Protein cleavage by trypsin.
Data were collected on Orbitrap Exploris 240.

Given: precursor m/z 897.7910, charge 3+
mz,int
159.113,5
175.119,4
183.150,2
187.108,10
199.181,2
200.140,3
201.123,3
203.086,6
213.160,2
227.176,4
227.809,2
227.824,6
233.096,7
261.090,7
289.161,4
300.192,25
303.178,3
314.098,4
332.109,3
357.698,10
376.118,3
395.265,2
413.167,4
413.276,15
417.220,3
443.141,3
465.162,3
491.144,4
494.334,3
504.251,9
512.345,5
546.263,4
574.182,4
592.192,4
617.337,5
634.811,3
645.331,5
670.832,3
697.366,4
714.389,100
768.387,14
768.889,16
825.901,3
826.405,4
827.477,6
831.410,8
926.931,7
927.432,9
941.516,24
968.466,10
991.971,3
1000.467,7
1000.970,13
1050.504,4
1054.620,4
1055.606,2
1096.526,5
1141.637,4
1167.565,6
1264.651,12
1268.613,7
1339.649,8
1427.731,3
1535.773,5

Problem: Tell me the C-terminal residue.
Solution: Arginine [R].

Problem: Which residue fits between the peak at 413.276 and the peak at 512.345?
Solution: The peaks are 99.069 apart, matching valine (V) with residue mass 99.068.

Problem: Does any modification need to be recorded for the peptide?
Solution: Nope.

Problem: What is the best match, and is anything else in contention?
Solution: SVILVTGYTDNTGNDSINIPLSQNR [very high]

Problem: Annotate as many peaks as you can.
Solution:
ion	m/z
y1	175.119
y2	289.161
y3	417.220
y4	504.251
y5	617.337
y6	714.389
y6^2+	357.698
y7	827.477
y8	941.516
y10	1141.637
y13	1427.731
b2	187.108
b3	300.192
b4	413.276
b5	512.345
b12	1264.651
y6-NH3	697.366
b4-H2O	395.265
b5-H2O	494.334
a2	159.113
int. IL-CO	199.181
int. VT	201.123
int. VI	213.160
int. IL	227.176
Further peaks fit a co-eluting peptide: MEDDTVFSDDPVATAQHWVNEGAR [z=3] - b2 261.090, y3 303.178, b3 376.118, b4 491.144, y5 546.263, b5 592.192, y6 645.331, y7 831.410, y8 968.466, y9 1096.526, y10 1167.565, y11 1268.613, y12 1339.649, y14 1535.773